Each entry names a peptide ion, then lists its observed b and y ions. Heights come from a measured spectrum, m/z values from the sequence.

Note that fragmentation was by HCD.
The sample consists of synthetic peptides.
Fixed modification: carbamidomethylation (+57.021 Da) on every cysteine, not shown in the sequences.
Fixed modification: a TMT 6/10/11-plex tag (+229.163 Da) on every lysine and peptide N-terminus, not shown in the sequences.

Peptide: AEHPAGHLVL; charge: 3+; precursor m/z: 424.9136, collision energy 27
132.102=0.03 = y1;
231.170=0.07 = y2;
284.158=0.04 = b3++;
353.716=0.04 = y7++;
368.203=0.02 = b5++;
396.714=0.04 = b6++;
430.250=0.09 = b2;
465.243=1.00 = b7++;
521.785=0.31 = b8++;
567.309=0.12 = b3;
571.319=0.03 = b9++;
706.425=0.01 = y7;
735.399=0.02 = b5;
792.420=0.03 = b6

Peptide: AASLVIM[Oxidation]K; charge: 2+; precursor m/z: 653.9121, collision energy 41
301.207=0.46 = b1;
372.244=0.37 = b2;
376.276=0.34 = y1;
459.276=0.52 = b3;
523.311=0.04 = y2;
572.361=1.00 = b4;
636.395=0.03 = y3;
671.429=1.00 = b5;
735.464=0.02 = y4;
784.513=0.39 = b6;
931.548=0.01 = b7;
935.580=0.01 = y6;
1006.617=0.01 = y7

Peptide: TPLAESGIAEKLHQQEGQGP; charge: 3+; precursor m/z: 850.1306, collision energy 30
116.071=0.11 = y1;
173.092=0.18 = y2;
301.151=0.09 = y3;
331.218=0.57 = b1;
487.215=0.07 = y5;
541.355=0.07 = b3;
612.392=0.09 = b4;
615.273=0.14 = y6;
675.870=0.05 = y10++;
740.391=0.09 = y11++;
741.434=0.16 = b5;
775.910=0.05 = y12++;
778.458=0.66 = b11++;
832.452=0.14 = y13++;
835.000=0.84 = b12++;
880.391=0.25 = y8;
885.488=0.23 = b7;
903.530=1.00 = b13++;
967.559=0.64 = b14++;
993.475=0.11 = y9;
998.572=0.11 = b8;
1031.589=0.25 = b15++;
1069.609=0.07 = b9;
1096.110=0.23 = b16++;
1109.587=0.23 = y19++;
1124.620=0.16 = b17++;
1188.650=0.16 = b18++;
1198.652=0.20 = b10;
1217.161=0.07 = b19++

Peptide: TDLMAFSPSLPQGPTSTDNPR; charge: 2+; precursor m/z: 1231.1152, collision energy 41
175.119=0.18 = y1;
272.172=0.15 = y2;
331.218=0.10 = b1;
386.215=0.37 = y3;
446.245=1.00 = b2;
501.242=0.01 = y4;
559.329=0.42 = b3;
602.289=0.03 = y5;
689.321=0.03 = y6;
690.369=0.44 = b4;
761.406=0.31 = b5;
887.422=0.04 = y8;
908.475=0.12 = b6;
944.443=0.05 = y9;
995.507=0.09 = b7;
1169.555=0.10 = y11;
1179.592=0.02 = b9;
1369.671=0.01 = y13;
1466.723=0.04 = y14

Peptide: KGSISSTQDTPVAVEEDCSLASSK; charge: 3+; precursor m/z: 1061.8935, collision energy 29
376.276=0.19 = y1;
463.308=0.16 = y2;
466.302=0.03 = b5++;
509.818=0.03 = b6++;
550.340=0.38 = y3;
560.342=0.05 = b7++;
587.428=0.03 = b1;
621.377=0.46 = y4;
624.372=0.14 = b8++;
681.885=1.00 = b9++;
732.409=0.89 = b10++;
734.461=0.16 = y5;
780.935=0.16 = b11++;
821.493=0.24 = y6;
830.470=0.54 = b12++;
844.566=0.05 = b4;
860.935=0.14 = y14++;
865.988=0.57 = b13++;
915.522=0.27 = b14++;
931.598=0.05 = b5;
980.044=0.14 = b15++;
981.524=0.27 = y7;
1018.630=0.05 = b6;
1044.565=0.11 = b16++;
1096.551=0.27 = y8;
1102.078=0.14 = b17++;
1119.677=0.03 = b7;
1182.094=0.03 = b18++;
1225.593=0.41 = y9;
1247.736=0.05 = b8;
1282.152=0.08 = b20++;
1317.670=0.05 = b21++;
1354.636=0.54 = y10;
1362.763=0.30 = b9;
1453.704=0.27 = y11;
1463.811=0.32 = b10;
1524.741=0.24 = y12;
1623.810=0.05 = y13;
1659.932=0.05 = b12;
1720.862=0.19 = y14;
1730.969=0.05 = b13;
1821.910=0.05 = y15;
1830.037=0.03 = b14